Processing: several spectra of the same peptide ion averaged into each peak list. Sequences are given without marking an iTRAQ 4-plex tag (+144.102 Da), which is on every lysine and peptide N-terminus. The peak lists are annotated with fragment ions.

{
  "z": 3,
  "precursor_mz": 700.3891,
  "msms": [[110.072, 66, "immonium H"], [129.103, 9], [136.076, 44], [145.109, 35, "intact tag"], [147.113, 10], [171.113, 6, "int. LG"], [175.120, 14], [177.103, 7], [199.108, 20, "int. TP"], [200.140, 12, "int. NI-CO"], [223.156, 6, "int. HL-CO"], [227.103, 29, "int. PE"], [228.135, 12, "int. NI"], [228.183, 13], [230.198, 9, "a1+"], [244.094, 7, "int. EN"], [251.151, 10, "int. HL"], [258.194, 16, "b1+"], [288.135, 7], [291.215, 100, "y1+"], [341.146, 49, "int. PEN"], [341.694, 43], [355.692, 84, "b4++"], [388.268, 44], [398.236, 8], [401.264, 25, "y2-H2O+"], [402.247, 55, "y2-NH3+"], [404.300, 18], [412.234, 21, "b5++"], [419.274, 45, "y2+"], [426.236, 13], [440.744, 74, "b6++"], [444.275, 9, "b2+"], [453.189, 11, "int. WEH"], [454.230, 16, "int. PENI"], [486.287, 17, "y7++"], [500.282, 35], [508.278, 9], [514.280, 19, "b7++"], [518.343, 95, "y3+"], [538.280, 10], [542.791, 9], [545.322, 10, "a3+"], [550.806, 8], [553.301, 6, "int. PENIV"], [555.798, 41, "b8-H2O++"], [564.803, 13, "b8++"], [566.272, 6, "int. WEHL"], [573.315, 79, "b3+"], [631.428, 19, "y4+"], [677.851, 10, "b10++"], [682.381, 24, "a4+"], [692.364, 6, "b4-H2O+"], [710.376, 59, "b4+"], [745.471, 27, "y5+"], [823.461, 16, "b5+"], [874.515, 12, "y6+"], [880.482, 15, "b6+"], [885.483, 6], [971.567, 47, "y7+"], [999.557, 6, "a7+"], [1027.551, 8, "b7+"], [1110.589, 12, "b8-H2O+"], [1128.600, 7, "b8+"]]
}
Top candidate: IWEHLGFTPENIVQK
Chance of being right: 99%
Formula: C93[13C]6H151N23[15N]2O25
Explained intensity: 81%
Bond coverage: 14 of 14
Order not fixed by the main ion series: none

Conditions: The sample was prepared from Plasmodium falciparum. Fragmentation = HCD.